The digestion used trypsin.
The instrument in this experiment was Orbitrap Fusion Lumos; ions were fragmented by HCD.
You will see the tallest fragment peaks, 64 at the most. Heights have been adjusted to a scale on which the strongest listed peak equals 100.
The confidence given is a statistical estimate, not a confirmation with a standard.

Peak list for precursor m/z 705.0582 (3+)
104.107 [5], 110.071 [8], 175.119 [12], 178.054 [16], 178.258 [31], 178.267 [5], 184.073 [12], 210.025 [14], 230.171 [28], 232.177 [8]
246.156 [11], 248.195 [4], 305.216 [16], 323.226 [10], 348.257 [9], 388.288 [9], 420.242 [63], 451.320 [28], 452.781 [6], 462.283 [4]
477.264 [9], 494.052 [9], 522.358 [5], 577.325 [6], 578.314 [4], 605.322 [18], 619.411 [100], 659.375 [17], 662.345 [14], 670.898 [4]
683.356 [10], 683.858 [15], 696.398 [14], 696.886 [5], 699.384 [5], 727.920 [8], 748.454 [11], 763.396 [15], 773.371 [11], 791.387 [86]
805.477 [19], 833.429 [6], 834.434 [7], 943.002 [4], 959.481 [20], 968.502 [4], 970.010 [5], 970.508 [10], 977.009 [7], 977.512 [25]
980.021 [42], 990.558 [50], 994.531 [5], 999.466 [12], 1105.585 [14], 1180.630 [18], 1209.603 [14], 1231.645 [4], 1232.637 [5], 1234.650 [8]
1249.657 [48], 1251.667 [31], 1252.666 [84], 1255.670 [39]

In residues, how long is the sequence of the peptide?
Residue count: 15.

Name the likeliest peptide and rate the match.
VK(tmtpro)TDRPLPENPYHSR (0.99)

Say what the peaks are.
110.071 is imm. H; 175.119 is y1; 305.216 is whole tag; 452.781 is b5++; 670.898 is b9++; 683.356 is y11++; 683.858 is y11++ 13C; 699.384 is precursor-NH3+++; 727.920 is b10++; 748.454 is b4; 773.371 is y6; 791.387 is y13++; 999.466 is y8; 1209.603 is y10

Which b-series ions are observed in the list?
b4, b5, b9 and b10.

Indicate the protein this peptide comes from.
NADH dehydrogenase [ubiquinone] 1 alpha subcomplex subunit 8 (Ndufa8, Q9DCJ5), residues 131 to 145.